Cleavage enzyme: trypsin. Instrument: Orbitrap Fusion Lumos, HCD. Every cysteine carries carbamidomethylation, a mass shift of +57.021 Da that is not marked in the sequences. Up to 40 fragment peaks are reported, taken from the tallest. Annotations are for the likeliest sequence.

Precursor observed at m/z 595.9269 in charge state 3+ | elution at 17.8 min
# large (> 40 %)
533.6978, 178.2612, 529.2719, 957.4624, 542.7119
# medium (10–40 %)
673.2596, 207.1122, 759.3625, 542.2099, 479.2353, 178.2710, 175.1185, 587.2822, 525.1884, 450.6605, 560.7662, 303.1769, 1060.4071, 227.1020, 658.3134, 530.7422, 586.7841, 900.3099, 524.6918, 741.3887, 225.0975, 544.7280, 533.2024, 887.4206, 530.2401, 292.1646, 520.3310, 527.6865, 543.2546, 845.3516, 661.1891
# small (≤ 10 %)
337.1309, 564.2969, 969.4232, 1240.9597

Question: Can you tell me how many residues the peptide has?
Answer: It has 15 residues.

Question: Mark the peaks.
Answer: 175.1185 (y1 +R), 303.1769 (y2 +Q), 529.2719 (y4 +PE), 658.3134 (y5 +E), 759.3625 (y6 +T), 887.4206 (y7 +Q), 225.0975 (b2 +SH), 673.2596 (b6), 337.1309 (b6^2)

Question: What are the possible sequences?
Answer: SHATM(ox)EPEQTEPEQR (confidence 99%)

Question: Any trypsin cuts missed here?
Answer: Zero.

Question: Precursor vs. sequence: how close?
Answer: -2.6 ppm, based on a calculated m/z of 595.9285.

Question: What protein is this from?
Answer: Microtubule associated protein 1A (MAP1A, A0A096NSP2, Papio anubis), residues 1955 to 1969.

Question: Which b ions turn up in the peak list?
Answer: b2 and b6.